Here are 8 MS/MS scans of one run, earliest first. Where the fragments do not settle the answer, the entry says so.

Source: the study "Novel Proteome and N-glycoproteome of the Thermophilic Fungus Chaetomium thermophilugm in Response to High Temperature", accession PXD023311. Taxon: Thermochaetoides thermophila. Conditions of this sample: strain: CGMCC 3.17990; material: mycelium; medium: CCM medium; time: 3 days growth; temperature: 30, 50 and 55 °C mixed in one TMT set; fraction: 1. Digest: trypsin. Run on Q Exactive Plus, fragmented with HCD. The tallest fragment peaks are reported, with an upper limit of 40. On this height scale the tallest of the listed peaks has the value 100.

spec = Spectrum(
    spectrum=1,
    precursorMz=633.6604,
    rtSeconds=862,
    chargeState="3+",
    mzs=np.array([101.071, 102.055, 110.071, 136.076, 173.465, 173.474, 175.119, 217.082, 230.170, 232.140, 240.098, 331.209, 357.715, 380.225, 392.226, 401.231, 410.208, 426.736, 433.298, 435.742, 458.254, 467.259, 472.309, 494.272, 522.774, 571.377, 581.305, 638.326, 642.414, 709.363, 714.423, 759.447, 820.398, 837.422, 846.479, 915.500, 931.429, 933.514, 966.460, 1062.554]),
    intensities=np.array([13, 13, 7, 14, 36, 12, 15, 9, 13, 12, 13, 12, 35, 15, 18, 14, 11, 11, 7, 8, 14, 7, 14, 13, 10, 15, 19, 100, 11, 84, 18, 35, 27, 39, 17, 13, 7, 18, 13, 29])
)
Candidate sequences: unidentified
Measured neutral mass: 1897.959 Da

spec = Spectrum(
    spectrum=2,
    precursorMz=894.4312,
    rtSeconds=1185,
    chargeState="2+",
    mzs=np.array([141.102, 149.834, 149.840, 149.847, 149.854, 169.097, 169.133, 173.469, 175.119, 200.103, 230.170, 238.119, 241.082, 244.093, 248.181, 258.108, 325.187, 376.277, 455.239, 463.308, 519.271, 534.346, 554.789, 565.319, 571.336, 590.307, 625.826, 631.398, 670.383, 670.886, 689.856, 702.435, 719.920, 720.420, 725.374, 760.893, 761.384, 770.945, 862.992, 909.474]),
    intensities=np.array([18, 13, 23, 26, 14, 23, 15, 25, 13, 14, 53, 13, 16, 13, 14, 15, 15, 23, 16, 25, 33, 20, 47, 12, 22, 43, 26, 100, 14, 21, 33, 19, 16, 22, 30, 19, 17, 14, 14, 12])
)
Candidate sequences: no reliable match
Measured neutral mass: 1786.848 Da

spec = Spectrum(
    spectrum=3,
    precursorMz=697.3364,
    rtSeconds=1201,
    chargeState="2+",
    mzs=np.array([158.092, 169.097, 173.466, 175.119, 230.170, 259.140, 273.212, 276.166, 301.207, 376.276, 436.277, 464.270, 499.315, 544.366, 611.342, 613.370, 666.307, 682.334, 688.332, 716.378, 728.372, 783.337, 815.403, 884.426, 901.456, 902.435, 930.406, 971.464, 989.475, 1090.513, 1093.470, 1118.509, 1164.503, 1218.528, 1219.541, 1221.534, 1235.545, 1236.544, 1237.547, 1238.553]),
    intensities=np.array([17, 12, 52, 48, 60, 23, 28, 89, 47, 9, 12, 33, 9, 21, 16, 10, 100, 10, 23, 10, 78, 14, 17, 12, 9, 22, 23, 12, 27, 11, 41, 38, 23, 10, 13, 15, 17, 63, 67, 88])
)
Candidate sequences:
* (tmt)-APTNESC(cam)ETR, low
Measured neutral mass: 1392.658 Da
Interpreted peaks: 158.09 -> y1-17; 175.12 -> y1; 230.17 -> cleaved tag; 259.14 -> y2-17; 273.21 -> a1; 276.17 -> y2; 301.21 -> b1; 499.32 -> b3; 688.33 -> prec-18^2+; 971.46 -> b7-18; 989.48 -> b7; 1090.51 -> a8; 1093.47 -> y9; 1118.51 -> b8; 1219.54 -> b9

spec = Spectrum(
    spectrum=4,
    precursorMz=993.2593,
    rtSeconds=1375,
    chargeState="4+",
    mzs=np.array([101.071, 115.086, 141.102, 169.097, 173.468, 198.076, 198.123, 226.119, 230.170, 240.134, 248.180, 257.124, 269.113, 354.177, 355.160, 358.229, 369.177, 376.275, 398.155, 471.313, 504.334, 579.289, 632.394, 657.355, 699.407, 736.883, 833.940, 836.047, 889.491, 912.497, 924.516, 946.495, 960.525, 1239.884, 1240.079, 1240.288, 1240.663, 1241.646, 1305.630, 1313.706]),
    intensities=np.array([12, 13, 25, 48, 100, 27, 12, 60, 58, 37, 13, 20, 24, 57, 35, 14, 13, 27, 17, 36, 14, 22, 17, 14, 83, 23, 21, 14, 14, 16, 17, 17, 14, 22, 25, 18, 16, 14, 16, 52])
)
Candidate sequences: unidentified
Measured neutral mass: 3969.008 Da

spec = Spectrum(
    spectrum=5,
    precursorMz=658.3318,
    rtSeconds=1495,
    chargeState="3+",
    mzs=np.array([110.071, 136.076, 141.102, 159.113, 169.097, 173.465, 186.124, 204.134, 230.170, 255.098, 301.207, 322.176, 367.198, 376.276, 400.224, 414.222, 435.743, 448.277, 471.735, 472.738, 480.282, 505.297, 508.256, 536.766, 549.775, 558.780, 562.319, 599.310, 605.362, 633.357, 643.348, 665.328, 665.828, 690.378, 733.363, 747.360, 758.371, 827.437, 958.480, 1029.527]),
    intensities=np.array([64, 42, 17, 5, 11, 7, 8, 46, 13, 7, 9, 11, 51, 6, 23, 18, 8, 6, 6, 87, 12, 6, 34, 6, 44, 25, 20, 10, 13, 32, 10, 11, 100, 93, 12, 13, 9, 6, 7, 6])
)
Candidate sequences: no confident match
Measured neutral mass: 1971.974 Da

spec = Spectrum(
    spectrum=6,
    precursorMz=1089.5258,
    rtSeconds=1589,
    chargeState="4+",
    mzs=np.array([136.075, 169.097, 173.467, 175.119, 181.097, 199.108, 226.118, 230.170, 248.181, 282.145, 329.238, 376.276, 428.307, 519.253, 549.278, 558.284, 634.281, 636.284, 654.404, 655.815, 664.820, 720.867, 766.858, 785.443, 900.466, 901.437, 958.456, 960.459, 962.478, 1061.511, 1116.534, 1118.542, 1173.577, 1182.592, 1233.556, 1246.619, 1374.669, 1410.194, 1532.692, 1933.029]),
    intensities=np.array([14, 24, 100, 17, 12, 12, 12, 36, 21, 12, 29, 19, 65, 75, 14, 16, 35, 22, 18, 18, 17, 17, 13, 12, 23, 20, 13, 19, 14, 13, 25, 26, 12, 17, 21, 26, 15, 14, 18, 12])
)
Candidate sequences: none found
Measured neutral mass: 4354.074 Da

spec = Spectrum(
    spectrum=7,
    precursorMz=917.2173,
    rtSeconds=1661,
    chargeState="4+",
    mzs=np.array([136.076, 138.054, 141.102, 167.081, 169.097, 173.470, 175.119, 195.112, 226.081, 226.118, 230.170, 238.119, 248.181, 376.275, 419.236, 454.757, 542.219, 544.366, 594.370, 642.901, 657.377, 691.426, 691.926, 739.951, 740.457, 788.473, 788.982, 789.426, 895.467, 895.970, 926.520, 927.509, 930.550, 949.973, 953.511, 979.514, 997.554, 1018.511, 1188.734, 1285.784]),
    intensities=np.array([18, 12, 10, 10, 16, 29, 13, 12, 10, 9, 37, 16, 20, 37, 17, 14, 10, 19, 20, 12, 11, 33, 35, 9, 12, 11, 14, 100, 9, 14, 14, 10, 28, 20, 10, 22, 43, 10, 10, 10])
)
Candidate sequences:
* (ac)-AENQGPPVTAATSVTEIPAPDPPSTHQPTQLDK(tmt), low
Measured neutral mass: 3664.840 Da
Interpreted peaks: 230.17 -> cleaved tag; 376.28 -> y1; 542.22 -> b5; 789.43 -> y12^2+; 895.47 -> y14^2+; 895.97 -> y14^2+ 13C; 930.55 -> y6; 979.51 -> y16^2+

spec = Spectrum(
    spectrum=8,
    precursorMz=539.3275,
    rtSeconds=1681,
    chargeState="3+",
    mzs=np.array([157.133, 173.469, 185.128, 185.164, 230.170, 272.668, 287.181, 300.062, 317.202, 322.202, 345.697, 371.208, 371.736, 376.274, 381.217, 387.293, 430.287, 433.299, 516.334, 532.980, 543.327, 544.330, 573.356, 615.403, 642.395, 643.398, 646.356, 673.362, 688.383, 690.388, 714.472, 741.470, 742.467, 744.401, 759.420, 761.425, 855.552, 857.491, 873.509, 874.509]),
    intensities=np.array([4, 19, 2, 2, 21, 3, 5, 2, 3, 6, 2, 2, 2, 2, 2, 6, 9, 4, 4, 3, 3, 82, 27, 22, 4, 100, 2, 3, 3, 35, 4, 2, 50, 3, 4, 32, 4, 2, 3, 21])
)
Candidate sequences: not identified
Measured neutral mass: 1614.961 Da